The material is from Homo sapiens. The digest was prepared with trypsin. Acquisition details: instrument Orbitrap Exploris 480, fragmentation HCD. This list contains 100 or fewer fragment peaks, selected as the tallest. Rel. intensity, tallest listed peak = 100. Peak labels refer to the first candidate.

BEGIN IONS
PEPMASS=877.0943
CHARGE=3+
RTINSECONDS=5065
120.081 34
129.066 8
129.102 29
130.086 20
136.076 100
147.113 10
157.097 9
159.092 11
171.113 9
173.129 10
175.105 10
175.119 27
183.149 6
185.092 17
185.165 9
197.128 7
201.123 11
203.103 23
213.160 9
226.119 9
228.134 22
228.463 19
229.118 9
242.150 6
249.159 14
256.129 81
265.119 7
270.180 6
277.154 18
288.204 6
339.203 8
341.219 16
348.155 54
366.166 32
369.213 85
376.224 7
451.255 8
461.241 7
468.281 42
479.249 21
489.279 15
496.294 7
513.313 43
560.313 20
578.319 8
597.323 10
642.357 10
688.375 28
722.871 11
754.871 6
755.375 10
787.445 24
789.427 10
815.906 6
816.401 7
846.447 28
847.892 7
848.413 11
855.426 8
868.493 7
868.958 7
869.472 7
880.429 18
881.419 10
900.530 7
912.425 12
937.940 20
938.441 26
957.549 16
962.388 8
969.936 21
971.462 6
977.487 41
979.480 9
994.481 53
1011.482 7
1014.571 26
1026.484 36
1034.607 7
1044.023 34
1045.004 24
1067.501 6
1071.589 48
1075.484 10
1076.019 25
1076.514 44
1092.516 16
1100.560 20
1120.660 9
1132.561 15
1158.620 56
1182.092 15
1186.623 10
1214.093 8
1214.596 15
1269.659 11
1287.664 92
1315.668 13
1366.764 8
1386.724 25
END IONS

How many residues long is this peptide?
It has 22 residues.

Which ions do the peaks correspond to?
y1 +R = 175.119 | y2 +I = 288.204 | y4 +PQ = 513.313 | y5 +E = 642.357 | y6 +F = 789.427 | y7 +G = 846.447 | y8 +M = 977.487 | y9 +D = 1092.516 | y12^2+ +RM(+15.99)L = 754.871 | y15^2+ +EAD = 912.425 | y16^2+ +D = 969.936 | y17^2+ +L = 1026.484 | y18^2+ +V = 1076.019 | y19^2+ +L = 1132.561 | y19^3+ = 755.375 | y20^2+ +Y = 1214.093 | b2 +TT = 203.103 | b3 +Y = 366.166 | b4 +L = 479.249 | b5 +V = 578.319 | y4-NH3 = 496.294 | y9-NH3 = 1075.484 | y12-CH4SO^2+ = 722.871 | y15-CH4SO^2+ = 880.429 | y16-CH4SO^2+ = 937.940 | y17-CH4SO^2+ = 994.481 | y18-NH3^2+ = 1067.501 | y19-CH4SO^2+ = 1100.560 | y20-CH4SO^2+ = 1182.092 | b2-H2O = 185.092 | b3-H2O = 348.155 | b4-H2O = 461.241 | b5-H2O = 560.313 | a2 = 175.105 | a4 = 451.255 | int. PQI = 339.203 | int. YLV = 376.224 | imm(F) = 120.081 | imm(Y) = 136.076 | y16-CH4SO^2+ M+1 = 938.441 | y18^2+ M+1 = 1076.514 | y20^2+ M+1 = 1214.596

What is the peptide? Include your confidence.
TTYLVLDEADRM(+15.99)LDMGFEPQIR (prob. 99%)